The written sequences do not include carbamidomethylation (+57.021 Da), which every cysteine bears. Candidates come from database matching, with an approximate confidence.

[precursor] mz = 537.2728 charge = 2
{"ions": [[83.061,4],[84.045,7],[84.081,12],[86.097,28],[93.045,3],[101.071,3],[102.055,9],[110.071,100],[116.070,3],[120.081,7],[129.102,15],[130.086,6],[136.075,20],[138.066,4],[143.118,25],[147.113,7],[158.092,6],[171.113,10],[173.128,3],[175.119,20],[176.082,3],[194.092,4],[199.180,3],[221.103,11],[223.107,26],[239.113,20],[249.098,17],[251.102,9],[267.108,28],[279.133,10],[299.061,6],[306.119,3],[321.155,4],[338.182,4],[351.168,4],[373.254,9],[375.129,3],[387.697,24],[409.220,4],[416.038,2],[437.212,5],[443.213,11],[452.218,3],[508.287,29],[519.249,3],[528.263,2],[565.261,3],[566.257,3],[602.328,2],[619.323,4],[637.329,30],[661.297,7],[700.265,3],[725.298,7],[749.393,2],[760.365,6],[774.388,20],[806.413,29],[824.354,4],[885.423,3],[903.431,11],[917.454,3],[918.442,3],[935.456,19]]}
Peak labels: immonium H 110.071, y5 637.329, y4 508.287, immonium L/I 86.097, internal EH 267.108, a2 143.118, y6^2 387.697, y1 175.119, internal EH-CO 239.113, y6 774.388, immonium Y 136.075, internal EH-H2O 249.098, y7 903.431, y7-H2O^2 443.213, b2 171.113, immonium E 102.055, immonium E-H2O 84.045, y1-NH3 158.092, b4 437.212, y2 338.182, y5-H2O 619.323, a4 409.220, y2-NH3 321.155, b5 566.257, y7^2 452.218, y7-H2O 885.423, precursor-H2O^2 528.263
Best match: GLEHEGLYR (99%)
PTMs: none
Calculated mass: 1072.5302 Da
Intensity explained: 64%
Protein: Beta-chimaerin (MEDL_15846, A0A8S3R277)
Taxon: Mytilus edulis
Measured neutral mass: 1072.531 Da

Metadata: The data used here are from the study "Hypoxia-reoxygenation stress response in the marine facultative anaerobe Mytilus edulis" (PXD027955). Species of origin: Mytilus edulis. Sample details: material: digestive gland mitochondria; extract: phosphoprotein enrichment; treatment: hypoxia-reoxygenation (10 min anoxia, 15 min reoxygenation). Proteins were proteolysed with trypsin. Instrument: Q Exactive.